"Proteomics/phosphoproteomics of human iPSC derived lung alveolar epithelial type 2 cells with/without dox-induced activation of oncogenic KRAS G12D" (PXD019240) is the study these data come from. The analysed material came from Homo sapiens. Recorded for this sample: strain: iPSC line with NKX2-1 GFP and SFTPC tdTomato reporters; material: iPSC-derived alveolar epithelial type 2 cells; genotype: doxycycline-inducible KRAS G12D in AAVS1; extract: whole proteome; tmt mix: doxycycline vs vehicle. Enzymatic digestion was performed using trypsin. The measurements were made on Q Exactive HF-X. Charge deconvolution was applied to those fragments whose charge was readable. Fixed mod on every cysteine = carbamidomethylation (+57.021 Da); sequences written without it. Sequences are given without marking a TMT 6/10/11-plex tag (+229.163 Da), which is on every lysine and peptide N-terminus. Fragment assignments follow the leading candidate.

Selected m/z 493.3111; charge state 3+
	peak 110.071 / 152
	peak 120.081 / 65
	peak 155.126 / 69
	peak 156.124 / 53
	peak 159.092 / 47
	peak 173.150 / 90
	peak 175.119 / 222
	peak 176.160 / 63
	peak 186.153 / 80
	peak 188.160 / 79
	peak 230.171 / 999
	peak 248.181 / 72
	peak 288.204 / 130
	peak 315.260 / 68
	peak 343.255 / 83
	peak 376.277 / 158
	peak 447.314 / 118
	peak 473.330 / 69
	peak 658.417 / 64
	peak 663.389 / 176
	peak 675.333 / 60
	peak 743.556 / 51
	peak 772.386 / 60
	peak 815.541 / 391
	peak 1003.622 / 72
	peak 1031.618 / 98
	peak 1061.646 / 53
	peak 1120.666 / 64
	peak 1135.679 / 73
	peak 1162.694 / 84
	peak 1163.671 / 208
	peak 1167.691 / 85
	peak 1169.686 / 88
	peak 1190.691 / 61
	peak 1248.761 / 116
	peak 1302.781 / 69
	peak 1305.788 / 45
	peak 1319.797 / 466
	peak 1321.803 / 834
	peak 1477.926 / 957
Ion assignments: 376.277 is y1, 447.314 is y2, 663.389 is y4, 1135.679 is y6, 343.255 is b1, 815.541 is b3, 1031.618 is b5, 315.260 is a1, 1003.622 is a5, 1477.926 is prec, 230.171 is cleaved tag
Suggested sequence: LKDSEAK - 0.95
Molecular formula: C57[13C]12H119N12[15N]3O19; Mass error: -0.4 ppm; Intensity explained: 47%; Bond coverage: 4 of 6; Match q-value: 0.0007; Source protein: Serine/threonine-protein kinase MRCK beta (CDC42BPB, Q9Y5S2); Location: 911-917; Neutral mass: 1476.911 Da